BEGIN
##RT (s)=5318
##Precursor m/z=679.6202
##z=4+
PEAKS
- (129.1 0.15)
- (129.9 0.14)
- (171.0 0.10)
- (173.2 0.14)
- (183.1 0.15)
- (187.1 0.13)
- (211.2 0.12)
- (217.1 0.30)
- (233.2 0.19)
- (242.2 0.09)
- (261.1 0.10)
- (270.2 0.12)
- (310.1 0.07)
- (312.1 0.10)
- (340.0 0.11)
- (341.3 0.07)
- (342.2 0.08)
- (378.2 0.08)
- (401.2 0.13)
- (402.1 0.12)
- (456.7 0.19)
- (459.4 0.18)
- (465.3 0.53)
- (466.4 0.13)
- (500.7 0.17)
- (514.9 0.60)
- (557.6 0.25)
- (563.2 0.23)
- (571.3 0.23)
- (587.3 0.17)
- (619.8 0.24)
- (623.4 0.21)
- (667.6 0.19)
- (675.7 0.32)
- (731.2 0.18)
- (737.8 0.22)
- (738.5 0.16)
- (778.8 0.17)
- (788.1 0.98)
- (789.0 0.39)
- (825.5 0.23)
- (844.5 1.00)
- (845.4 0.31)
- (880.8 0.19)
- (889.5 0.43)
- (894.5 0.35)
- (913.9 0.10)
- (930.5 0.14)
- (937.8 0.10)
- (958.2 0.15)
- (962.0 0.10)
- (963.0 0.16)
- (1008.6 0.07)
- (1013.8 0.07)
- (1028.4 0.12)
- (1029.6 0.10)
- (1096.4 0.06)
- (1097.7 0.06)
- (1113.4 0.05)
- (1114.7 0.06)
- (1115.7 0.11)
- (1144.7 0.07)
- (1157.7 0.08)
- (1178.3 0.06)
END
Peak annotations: {"y3++": 173.2, "y11": 1144.7, "y12++": 623.4, "y15++": 788.1, "y16++": 844.5, "y17++": 894.5, "y18++": 958.2, "y20++": 1096.4, "y20+++": 731.2, "b7++": 401.2, "b8++": 465.3, "b9": 1028.4, "b9++": 514.9, "b10++": 571.3, "b21++": 1157.7, "y1-H2O": 129.1, "y6-NH3": 587.3, "y19-H2O++": 1013.8}
Ranking:
* KTAHSFEQVLTDITDAIKLDSGVVK - 0.99
Modified residues: none
Chemical formula: C120H199N31O40
Monoisotopic mass: 2714.4491 Da
Error: +1.0 ppm
Bonds covered: 9 of 24
Taxon: Mus musculus
Neutral mass: 2714.452 Da
Order taken from the database: K1-S5, F6-E7, T11-I13, D15-S21, V23-K25

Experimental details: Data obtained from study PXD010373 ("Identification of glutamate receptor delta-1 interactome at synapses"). The biological material was derived from Mus musculus. Enzyme used for proteolysis: trypsin. The instrument in this experiment was Orbitrap Fusion Lumos; ions were fragmented by HCD. Fragments were measured at unit resolution, so match them within 0.5 m/z.